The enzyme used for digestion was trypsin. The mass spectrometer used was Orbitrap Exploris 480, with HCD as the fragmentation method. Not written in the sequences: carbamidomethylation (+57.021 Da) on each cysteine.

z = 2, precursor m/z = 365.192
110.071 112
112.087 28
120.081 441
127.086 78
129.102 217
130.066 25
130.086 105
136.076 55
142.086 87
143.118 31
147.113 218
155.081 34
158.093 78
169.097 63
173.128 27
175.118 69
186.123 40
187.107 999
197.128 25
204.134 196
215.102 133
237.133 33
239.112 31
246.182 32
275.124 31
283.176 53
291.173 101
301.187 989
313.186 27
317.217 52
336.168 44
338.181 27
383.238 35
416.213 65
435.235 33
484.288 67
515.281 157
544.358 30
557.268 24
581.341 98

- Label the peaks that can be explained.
  127.086 -> internal-PG-CO | 129.102 -> y1-H2O | 130.086 -> y1-NH3 | 147.113 -> y1 | 155.081 -> internal-PG | 186.123 -> y2-H2O | 187.107 -> a2 | 204.134 -> y2 | 215.102 -> b2 | 283.176 -> y3-H2O | 301.187 -> y3 | 416.213 -> y4 | 515.281 -> y5

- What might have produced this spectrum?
  DVVDPGK
Match probability: 0.98

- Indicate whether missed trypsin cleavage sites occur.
  Zero missed sites.

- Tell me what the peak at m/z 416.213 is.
  At m/z 416.213: y4, corresponding to the last 4 residues (DPGK), charge 1+.

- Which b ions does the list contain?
  b2.